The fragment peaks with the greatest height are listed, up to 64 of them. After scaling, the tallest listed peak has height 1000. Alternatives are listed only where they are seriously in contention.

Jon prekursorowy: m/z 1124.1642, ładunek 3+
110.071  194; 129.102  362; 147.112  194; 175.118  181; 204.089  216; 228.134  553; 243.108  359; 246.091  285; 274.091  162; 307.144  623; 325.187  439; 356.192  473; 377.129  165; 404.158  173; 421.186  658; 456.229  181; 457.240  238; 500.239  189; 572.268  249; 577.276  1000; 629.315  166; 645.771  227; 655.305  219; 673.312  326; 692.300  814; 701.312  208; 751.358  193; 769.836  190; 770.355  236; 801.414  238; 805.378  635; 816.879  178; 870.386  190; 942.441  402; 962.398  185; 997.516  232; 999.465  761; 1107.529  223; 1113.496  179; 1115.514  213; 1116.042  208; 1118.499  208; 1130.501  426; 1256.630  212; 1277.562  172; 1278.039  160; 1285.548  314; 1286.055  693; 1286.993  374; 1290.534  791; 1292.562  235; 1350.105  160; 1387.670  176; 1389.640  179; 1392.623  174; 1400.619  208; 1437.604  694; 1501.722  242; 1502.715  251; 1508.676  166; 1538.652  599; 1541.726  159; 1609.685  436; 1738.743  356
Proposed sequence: INQTDTKPVQMMNMEATFC[Carbamidomethyl]MGHIDGVNC[Carbamidomethyl]K, 99%
Chemical formula: C138H224N40O46S6; Backbone bonds with an ion: 24 of 28; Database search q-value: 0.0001; Protein match: Serpin B5 (SERPINB5, A0A3Q1NF64); Position in protein: 231-259; Species: Bos taurus; Precursor neutral mass: 3369.471 Da; Order not shown by the fragments: I1-N2, P8-V9, Q10-M11, G25-V26
Annotation: 147.11 [y1] | 307.14 [y2] | 421.19 [y3] | 577.28 [y5] | 692.30 [y6] | 805.38 [y7] | 942.44 [y8] | 999.47 [y9] | 500.24 [y9²⁺] | 1130.50 [y10] | 1290.53 [y11] | 645.77 [y11²⁺] | 1437.60 [y12] | 1538.65 [y13] | 769.84 [y13²⁺] | 1609.69 [y14] | 1738.74 [y15] | 1285.55 [y22²⁺] | 228.13 [b2] | 356.19 [b3] | 457.24 [b4] | 572.27 [b5] | 673.31 [b6] | 801.41 [b7] | 997.52 [b9] | 1256.63 [b11] | 1387.67 [b12] | 1501.72 [b13] | 751.36 [b13²⁺] | 816.88 [b14²⁺] | 129.10 [y1-H2O] | 404.16 [y3-NH3] | 1113.50 [y10-NH3] | 655.31 [b6-H2O] | 1118.50 [precursor-NH3³⁺] | 243.11 [internal-NQ] | 246.09 [internal-MN] | 325.19 [internal-PVQ] | 377.13 [internal-MMN] | 456.23 [internal-PVQM] | 701.31 [internal-PVQMMN] | 110.07 [imm(H)] | 1286.06 [y22²⁺ isotope] | 1502.72 [b13 isotope]

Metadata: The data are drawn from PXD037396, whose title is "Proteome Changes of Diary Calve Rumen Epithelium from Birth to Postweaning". The origin of the sample is Bos taurus. The study follows how the rumen epithelium of dairy calves changes in protein make-up from birth to after weaning. Male Holstein calves were sampled at day 0, 30, 60 and 90 of age, five per age. Their rumen epithelium was profiled by label-free shotgun proteomics. Recorded for this sample: strain: Holstein; material: rumen epithelium. The peptides result from digestion with trypsin. Fragmentation: HCD; instrument: Q Exactive HF.